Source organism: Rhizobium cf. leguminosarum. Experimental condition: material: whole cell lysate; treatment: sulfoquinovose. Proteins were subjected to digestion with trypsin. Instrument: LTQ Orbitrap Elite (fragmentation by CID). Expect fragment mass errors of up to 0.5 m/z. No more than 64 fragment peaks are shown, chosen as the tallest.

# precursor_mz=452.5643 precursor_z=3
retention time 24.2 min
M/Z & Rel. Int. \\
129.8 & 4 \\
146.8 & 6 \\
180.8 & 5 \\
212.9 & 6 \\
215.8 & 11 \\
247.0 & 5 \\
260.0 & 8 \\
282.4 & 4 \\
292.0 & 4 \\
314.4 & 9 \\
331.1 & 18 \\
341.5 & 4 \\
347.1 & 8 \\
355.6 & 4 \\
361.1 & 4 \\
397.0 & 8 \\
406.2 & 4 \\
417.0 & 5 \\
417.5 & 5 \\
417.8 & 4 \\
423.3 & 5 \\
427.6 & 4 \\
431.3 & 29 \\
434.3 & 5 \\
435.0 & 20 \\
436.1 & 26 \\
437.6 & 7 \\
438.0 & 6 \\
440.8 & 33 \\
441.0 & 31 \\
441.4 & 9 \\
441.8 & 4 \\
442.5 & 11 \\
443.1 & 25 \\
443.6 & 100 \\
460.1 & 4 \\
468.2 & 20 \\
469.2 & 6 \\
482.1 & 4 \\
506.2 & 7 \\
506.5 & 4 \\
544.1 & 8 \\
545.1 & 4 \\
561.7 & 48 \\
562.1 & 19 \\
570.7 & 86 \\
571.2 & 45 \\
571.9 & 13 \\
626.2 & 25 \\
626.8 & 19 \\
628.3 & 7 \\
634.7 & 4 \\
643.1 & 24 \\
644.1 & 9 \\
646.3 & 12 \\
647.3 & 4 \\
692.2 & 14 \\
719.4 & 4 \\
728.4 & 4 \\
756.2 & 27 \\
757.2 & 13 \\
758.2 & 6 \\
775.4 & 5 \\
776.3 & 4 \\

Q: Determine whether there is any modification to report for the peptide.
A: No.

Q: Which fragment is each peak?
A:
| m/z | ion |
|---|---|
| 570.7 | y10^2 |
| 692.2 | b6-H2O |
| 646.3 | y6 |
| 506.2 | y9^2 |
| 775.4 | y7 |
| 361.1 | y3 |
| 482.1 | b4 |
| 647.3 | y6 M+1 |

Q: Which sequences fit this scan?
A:
1. SQEHVEGEVTLK | very high, 99%

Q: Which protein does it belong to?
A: Argininosuccinate synthase (argG, A0ABR6GDQ3, Rhizobium laguerreae), residues 338 to 349 (not unique: other genes encoding it, 1).

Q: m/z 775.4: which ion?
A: m/z 775.4 is assigned as y7, that is, the last 7 residues (EGEVTLK), charge 1+.

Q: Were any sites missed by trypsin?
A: There are none.

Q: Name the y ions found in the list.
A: y3, y6, y7, y9 and y10.